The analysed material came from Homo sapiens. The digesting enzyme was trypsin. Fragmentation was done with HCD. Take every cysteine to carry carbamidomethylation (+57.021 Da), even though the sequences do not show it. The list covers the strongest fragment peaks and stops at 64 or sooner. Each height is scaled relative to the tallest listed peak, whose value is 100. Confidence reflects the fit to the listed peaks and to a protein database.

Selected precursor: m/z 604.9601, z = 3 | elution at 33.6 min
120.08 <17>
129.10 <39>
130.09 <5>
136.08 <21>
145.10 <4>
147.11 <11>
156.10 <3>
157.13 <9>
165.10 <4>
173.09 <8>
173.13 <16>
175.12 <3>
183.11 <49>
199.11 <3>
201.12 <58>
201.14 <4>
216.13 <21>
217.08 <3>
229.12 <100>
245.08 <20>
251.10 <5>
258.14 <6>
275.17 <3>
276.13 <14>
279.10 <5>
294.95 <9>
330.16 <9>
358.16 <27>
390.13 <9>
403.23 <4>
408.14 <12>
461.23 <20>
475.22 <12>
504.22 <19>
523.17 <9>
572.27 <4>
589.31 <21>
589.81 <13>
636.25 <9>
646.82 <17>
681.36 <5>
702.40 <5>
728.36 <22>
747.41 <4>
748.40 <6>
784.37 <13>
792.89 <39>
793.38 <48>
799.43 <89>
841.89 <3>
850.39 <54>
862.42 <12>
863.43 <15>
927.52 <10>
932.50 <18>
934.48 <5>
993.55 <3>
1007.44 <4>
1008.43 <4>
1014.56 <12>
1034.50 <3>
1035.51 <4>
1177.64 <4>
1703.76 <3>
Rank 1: IDEYDYSKPIQGQ(+0.98)QK
Reliability: 0.85
Lower-ranked matches: IDEYDYSKPIQGQQ(+0.98)K (confidence 0.10); IDEYDYSKPIQ(+0.98)GQQK (confidence 0.05)
Modified residues: deamidation on Q13
Molecular formula: C80H121N19O29
Monoisotopic mass: 1811.8578 Da
Intensity explained: 70%
Backbone bonds with an ion: 11 of 14
Taxon: Homo sapiens
Residues whose order the peaks leave open: P9-Q11, G12-Q13
Ions assigned (first sequence): 229.12 [b2], 799.43 [y7], 201.12 [a2], 850.39 [y14²⁺], 793.38 [y13²⁺ M+1], 792.89 [y13²⁺], 129.10 [y1-H2O], 358.16 [b3], 728.36 [y12²⁺], 136.08 [imm. Y], 216.13 [int SK], 461.23 [y4], 245.08 [int DE], 646.82 [y11²⁺], 784.37 [y13-NH3²⁺], 1014.56 [y9], 408.14 [int DEY], 147.11 [y1], 927.52 [y8], 523.17 [int DEYD], 330.16 [a3], 636.25 [b5], 390.13 [int DEY-H2O], 258.14 [y2-NH3], 251.10 [int YS], 279.10 [int YD], 130.09 [y1-NH3], 1177.64 [y10], 572.27 [y5-NH3], 841.89 [y14-NH3²⁺], 275.17 [y2], 217.08 [int DE-CO]